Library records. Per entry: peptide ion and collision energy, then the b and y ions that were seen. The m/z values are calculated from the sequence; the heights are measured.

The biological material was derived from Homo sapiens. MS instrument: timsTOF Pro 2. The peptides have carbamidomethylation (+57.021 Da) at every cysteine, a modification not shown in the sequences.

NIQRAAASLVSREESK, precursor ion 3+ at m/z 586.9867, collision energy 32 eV
mz 234.145 | int 100.0 | label y2 / mz 363.206 | int 44.6 | label b7++ / mz 368.185 | int 73.0 | label y6++ / mz 406.722 | int 84.5 | label b8++ / mz 417.719 | int 72.6 | label y7++
mz 463.264 | int 45.6 | label b9++ / mz 492.230 | int 42.5 | label y4 / mz 512.294 | int 47.7 | label b4 / mz 553.296 | int 61.7 | label y10++ / mz 583.331 | int 36.8 | label b5
mz 588.815 | int 68.9 | label y11++ / mz 624.333 | int 79.8 | label y12++ / mz 634.365 | int 27.0 | label b12++ / mz 654.368 | int 76.7 | label b6 / mz 698.886 | int 15.5 | label b13++
mz 702.384 | int 53.4 | label y13++ / mz 725.405 | int 28.0 | label b7 / mz 735.363 | int 59.6 | label y6 / mz 763.408 | int 13.0 | label b14++ / mz 766.413 | int 69.4 | label y14++
mz 806.924 | int 40.9 | label b15++ / mz 812.437 | int 42.0 | label b8 / mz 822.955 | int 53.9 | label y15++ / mz 834.432 | int 64.7 | label y7 / mz 925.521 | int 83.4 | label b9
mz 947.516 | int 28.5 | label y8 / mz 1034.548 | int 11.4 | label y9 / mz 1105.585 | int 30.1 | label y10

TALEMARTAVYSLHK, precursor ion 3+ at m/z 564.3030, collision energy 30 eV
mz 284.172 | int 7.9 | label y2 / mz 286.176 | int 17.0 | label b3 / mz 324.179 | int 12.6 | label y5++ / mz 387.202 | int 9.3 | label b7++ / mz 397.256 | int 9.0 | label y3
mz 415.219 | int 11.5 | label b4 / mz 473.245 | int 16.1 | label b9++ / mz 484.288 | int 11.4 | label y4 / mz 537.806 | int 9.5 | label y9++ / mz 546.259 | int 12.6 | label b5
mz 573.325 | int 20.4 | label y10++ / mz 617.296 | int 5.2 | label b6 / mz 638.845 | int 35.1 | label y11++ / mz 647.351 | int 11.6 | label y5 / mz 703.366 | int 56.1 | label y12++
mz 704.369 | int 24.5 | label b13++ / mz 746.420 | int 10.1 | label y6 / mz 759.909 | int 100.0 | label y13++ / mz 773.397 | int 4.8 | label b7 / mz 795.427 | int 23.8 | label y14++
mz 817.457 | int 4.6 | label y7 / mz 874.445 | int 8.4 | label b8 / mz 918.504 | int 9.8 | label y8 / mz 945.482 | int 8.7 | label b9 / mz 1044.551 | int 6.5 | label b10
mz 1145.643 | int 4.7 | label y10 / mz 1294.646 | int 5.7 | label b12 / mz 1407.730 | int 5.5 | label b13

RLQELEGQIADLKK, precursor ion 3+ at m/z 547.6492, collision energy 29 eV
mz 264.150 | int 37.7 | label b4++ / mz 270.192 | int 26.5 | label b2 / mz 275.208 | int 15.7 | label y2 / mz 344.224 | int 39.5 | label y6++ / mz 385.214 | int 34.1 | label b6++
mz 388.292 | int 29.6 | label y3 / mz 398.251 | int 15.5 | label b3 / mz 413.725 | int 25.8 | label b7++ / mz 436.764 | int 12.1 | label y8++ / mz 477.754 | int 26.9 | label b8++
mz 501.285 | int 35.9 | label y9++ / mz 503.319 | int 27.6 | label y4 / mz 527.294 | int 80.3 | label b4 / mz 574.356 | int 24.2 | label y5 / mz 627.328 | int 22.9 | label b11++
mz 640.378 | int 100.0 | label b5 / mz 686.378 | int 17.5 | label y12++ / mz 687.440 | int 93.1 | label y6 / mz 769.420 | int 60.1 | label b6 / mz 815.499 | int 22.4 | label y7
mz 826.442 | int 47.5 | label b7 / mz 872.520 | int 22.9 | label y8 / mz 954.500 | int 52.7 | label b8 / mz 1001.563 | int 32.7 | label y9 / mz 1067.584 | int 19.1 | label b9
mz 1114.647 | int 6.3 | label y10 / mz 1253.648 | int 13.2 | label b11 / mz 1366.733 | int 11.9 | label b12

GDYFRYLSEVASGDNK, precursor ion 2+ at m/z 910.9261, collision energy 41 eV
mz 261.156 | int 38.5 | label y2 / mz 336.119 | int 57.5 | label b3 / mz 376.183 | int 55.2 | label y3 / mz 433.204 | int 38.5 | label y4 / mz 520.236 | int 5.7 | label y5
mz 591.273 | int 100.0 | label y6 / mz 639.289 | int 61.5 | label b5 / mz 690.342 | int 28.7 | label y7 / mz 802.352 | int 17.8 | label b6 / mz 819.384 | int 5.7 | label y8
mz 906.416 | int 17.2 | label y9 / mz 915.436 | int 62.1 | label b7 / mz 1002.468 | int 49.4 | label b8 / mz 1019.500 | int 27.6 | label y10 / mz 1131.510 | int 56.3 | label b9
mz 1182.564 | int 14.4 | label y11 / mz 1230.579 | int 34.5 | label b10 / mz 1301.616 | int 62.1 | label b11 / mz 1338.665 | int 17.8 | label y12 / mz 1388.648 | int 17.2 | label b12
mz 1445.670 | int 51.2 | label b13 / mz 1560.697 | int 34.5 | label b14 / mz 1674.740 | int 12.6 | label b15

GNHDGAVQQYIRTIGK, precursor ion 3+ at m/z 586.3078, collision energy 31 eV
mz 424.158 | int 50.8 | label b4 / mz 454.204 | int 85.3 | label b9++ / mz 481.179 | int 23.2 | label b5 / mz 552.216 | int 37.8 | label b6 / mz 574.367 | int 81.9 | label y5
mz 592.278 | int 28.8 | label b11++ / mz 603.354 | int 7.3 | label y10++ / mz 651.284 | int 43.5 | label b7 / mz 667.383 | int 65.0 | label y12++ / mz 670.329 | int 66.7 | label b12++
mz 687.451 | int 100.0 | label y6 / mz 720.853 | int 69.5 | label b13++ / mz 724.896 | int 32.8 | label y13++ / mz 777.395 | int 66.7 | label b14++ / mz 779.343 | int 28.2 | label b8
mz 793.426 | int 81.3 | label y14++ / mz 805.905 | int 44.1 | label b15++ / mz 850.447 | int 40.1 | label y15++ / mz 850.515 | int 53.1 | label y7 / mz 907.402 | int 35.0 | label b9
mz 978.573 | int 27.7 | label y8 / mz 1070.465 | int 35.6 | label b10 / mz 1106.632 | int 27.7 | label y9

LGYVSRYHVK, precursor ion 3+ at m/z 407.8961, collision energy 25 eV
mz 246.181 | int 15.6 | label y2 / mz 383.240 | int 9.5 | label y3 / mz 395.222 | int 17.0 | label y6++ / mz 444.756 | int 24.6 | label y7++ / mz 488.754 | int 11.8 | label b8++
mz 520.277 | int 10.1 | label b5 / mz 526.288 | int 29.3 | label y8++ / mz 546.303 | int 13.0 | label y4 / mz 554.799 | int 100.0 | label y9++ / mz 676.378 | int 13.0 | label b6
mz 702.405 | int 12.6 | label y5 / mz 789.437 | int 22.1 | label y6 / mz 839.441 | int 4.2 | label b7 / mz 888.505 | int 11.0 | label y7

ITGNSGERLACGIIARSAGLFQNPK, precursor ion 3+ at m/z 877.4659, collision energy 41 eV
mz 358.208 | int 64.9 | label y3 / mz 659.299 | int 43.1 | label b7 / mz 757.393 | int 48.2 | label b15++ / mz 803.441 | int 89.1 | label y7 / mz 851.956 | int 77.4 | label y16++
mz 874.478 | int 58.4 | label y8 / mz 878.960 | int 65.7 | label b17++ / mz 942.989 | int 52.5 | label b19++ / mz 1051.070 | int 6.6 | label y19++ / mz 1073.065 | int 63.5 | label b21++
mz 1123.097 | int 100.0 | label y21++ / mz 1137.095 | int 54.7 | label b22++ / mz 1180.119 | int 41.6 | label y22++ / mz 1188.648 | int 73.7 | label y11 / mz 1194.116 | int 97.8 | label b23++
mz 1442.742 | int 19.7 | label b14

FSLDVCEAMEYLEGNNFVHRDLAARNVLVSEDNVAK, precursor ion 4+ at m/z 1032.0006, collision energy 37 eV
mz 463.219 | int 100.0 | label b4 / mz 562.287 | int 79.6 | label b5 / mz 851.360 | int 63.7 | label b7 / mz 922.398 | int 67.2 | label b8 / mz 1334.183 | int 90.3 | label y24++

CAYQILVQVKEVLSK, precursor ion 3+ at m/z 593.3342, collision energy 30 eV
mz 232.075 | int 21.1 | label b2 / mz 347.229 | int 39.3 | label y3 / mz 395.138 | int 28.1 | label b3 / mz 401.755 | int 32.6 | label y7++ / mz 515.319 | int 28.9 | label y9++
mz 523.197 | int 40.4 | label b4 / mz 571.861 | int 100.0 | label y10++ / mz 575.340 | int 34.8 | label y5 / mz 628.403 | int 40.0 | label y11++ / mz 636.281 | int 39.3 | label b5
mz 666.853 | int 36.7 | label b11++ / mz 692.432 | int 38.9 | label y12++ / mz 703.435 | int 27.0 | label y6 / mz 749.365 | int 63.7 | label b6 / mz 773.964 | int 51.9 | label y13++
mz 802.503 | int 17.4 | label y7 / mz 809.482 | int 28.9 | label y14++ / mz 848.433 | int 42.6 | label b7 / mz 930.562 | int 17.8 | label y8 / mz 1029.630 | int 33.7 | label y9
mz 1142.714 | int 17.0 | label y10 / mz 1255.798 | int 28.1 | label y11 / mz 1383.857 | int 24.8 | label y12

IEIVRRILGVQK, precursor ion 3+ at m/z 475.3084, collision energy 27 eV
mz 243.134 | int 68.8 | label b2 / mz 384.248 | int 12.0 | label b6++ / mz 497.332 | int 56.2 | label b8++ / mz 525.843 | int 90.6 | label b9++ / mz 534.854 | int 41.7 | label y9++
mz 575.377 | int 88.0 | label b10++ / mz 591.396 | int 66.2 | label y10++ / mz 611.388 | int 28.1 | label b5 / mz 639.406 | int 100.0 | label b11++ / mz 655.917 | int 62.5 | label y11++

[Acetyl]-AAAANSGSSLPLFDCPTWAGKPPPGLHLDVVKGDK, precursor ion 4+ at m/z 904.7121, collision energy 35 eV
mz 256.129 | int 76.5 | label b3 / mz 327.166 | int 63.9 | label b4 / mz 441.209 | int 90.8 | label b5 / mz 505.785 | int 89.9 | label y9++ / mz 528.241 | int 81.5 | label b6
mz 585.263 | int 28.6 | label b7 / mz 672.295 | int 37.0 | label b8 / mz 759.327 | int 86.6 | label b9 / mz 872.411 | int 20.2 | label b10 / mz 1056.584 | int 100.0 | label y20++
mz 1277.721 | int 41.2 | label y12 / mz 1372.715 | int 85.7 | label y25++

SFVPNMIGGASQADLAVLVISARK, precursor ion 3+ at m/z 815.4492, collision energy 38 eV
mz 235.108 | int 21.5 | label b2 / mz 334.176 | int 12.0 | label b3 / mz 374.251 | int 13.7 | label y3 / mz 431.229 | int 19.5 | label b4 / mz 443.298 | int 15.6 | label y8++
mz 461.283 | int 4.3 | label y4 / mz 478.816 | int 16.1 | label y9++ / mz 535.358 | int 19.6 | label y10++ / mz 545.272 | int 12.3 | label b5 / mz 574.367 | int 13.4 | label y5
mz 592.872 | int 15.2 | label y11++ / mz 673.436 | int 32.4 | label y6 / mz 676.312 | int 12.9 | label b6 / mz 692.420 | int 23.0 | label y13++ / mz 735.936 | int 18.3 | label y14++
mz 771.454 | int 12.2 | label y15++ / mz 786.520 | int 15.2 | label y7 / mz 789.396 | int 12.9 | label b7 / mz 799.965 | int 17.2 | label y16++ / mz 828.476 | int 39.8 | label y17++
mz 846.418 | int 13.2 | label b8 / mz 885.018 | int 19.5 | label y18++ / mz 885.588 | int 8.8 | label y8 / mz 903.439 | int 8.5 | label b9 / mz 950.538 | int 14.0 | label y19++
mz 956.625 | int 12.8 | label y9 / mz 1007.559 | int 13.8 | label y20++ / mz 1056.086 | int 100.0 | label y21++ / mz 1069.709 | int 18.0 | label y10 / mz 1105.620 | int 11.9 | label y22++
mz 1149.617 | int 8.5 | label b23++ / mz 1184.736 | int 7.1 | label y11 / mz 1255.773 | int 10.1 | label y12 / mz 1260.604 | int 6.8 | label b13 / mz 1383.832 | int 7.4 | label y13
mz 1470.864 | int 1.6 | label y14 / mz 1655.944 | int 4.3 | label y17

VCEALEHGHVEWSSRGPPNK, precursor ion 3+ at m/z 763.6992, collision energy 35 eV
mz 260.106 | int 34.3 | label b2 / mz 389.149 | int 35.0 | label b3 / mz 460.186 | int 42.1 | label b4 / mz 514.767 | int 67.9 | label y9++ / mz 517.230 | int 69.3 | label b9++
mz 566.764 | int 42.8 | label b10++ / mz 573.270 | int 89.3 | label b5 / mz 668.384 | int 81.4 | label y6 / mz 702.313 | int 37.1 | label b6 / mz 725.863 | int 72.9 | label y13++
mz 794.392 | int 59.3 | label y14++ / mz 839.372 | int 9.3 | label b7 / mz 858.914 | int 61.4 | label y15++ / mz 896.393 | int 67.1 | label b8 / mz 915.456 | int 45.0 | label y16++
mz 1014.971 | int 100.0 | label b18++ / mz 1015.496 | int 36.4 | label y18++ / mz 1028.527 | int 69.3 | label y9 / mz 1071.992 | int 56.4 | label b19++ / mz 1095.511 | int 91.4 | label y19++
mz 1157.570 | int 58.6 | label y10 / mz 1256.638 | int 48.6 | label y11